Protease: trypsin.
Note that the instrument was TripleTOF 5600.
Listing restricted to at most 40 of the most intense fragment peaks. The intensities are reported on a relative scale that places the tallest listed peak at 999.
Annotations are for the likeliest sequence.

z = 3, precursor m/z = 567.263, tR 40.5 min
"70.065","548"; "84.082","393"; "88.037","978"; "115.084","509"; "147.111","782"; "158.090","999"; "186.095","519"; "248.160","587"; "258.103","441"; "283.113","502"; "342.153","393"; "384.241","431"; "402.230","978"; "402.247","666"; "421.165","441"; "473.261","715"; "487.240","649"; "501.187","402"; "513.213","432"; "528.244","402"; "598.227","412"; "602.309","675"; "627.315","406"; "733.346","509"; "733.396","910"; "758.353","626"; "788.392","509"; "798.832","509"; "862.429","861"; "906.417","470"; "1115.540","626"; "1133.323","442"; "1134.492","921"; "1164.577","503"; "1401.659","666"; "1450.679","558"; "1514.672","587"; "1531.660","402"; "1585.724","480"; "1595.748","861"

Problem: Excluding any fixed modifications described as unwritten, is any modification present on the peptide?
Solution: Yes. Modification entry: oxidation on M4.

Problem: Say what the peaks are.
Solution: 147.111 (y1), 402.230 (y4), 473.261 (y5), 602.309 (y6), 788.392 (y8), 627.315 (y12++), 1514.672 (y14), 1585.724 (y15), 186.095 (b2), 1164.577 (y11-H2O), 1450.679 (y14-CH4SO), 283.113 (b3-NH3), 501.187 (b5-NH3), 158.090 (a2), 70.065 (imm P), 84.082 (imm K-NH3)

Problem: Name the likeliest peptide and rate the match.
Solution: NANM[Oxidation]AQHESVEAPASK
Match probability: 98%

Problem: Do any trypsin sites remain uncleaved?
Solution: No missed cleavages.

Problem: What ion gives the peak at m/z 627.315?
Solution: The peak at m/z 627.315 is assigned to y12++, which represents the last 12 residues (AQHESVEAPASK), charge 2+.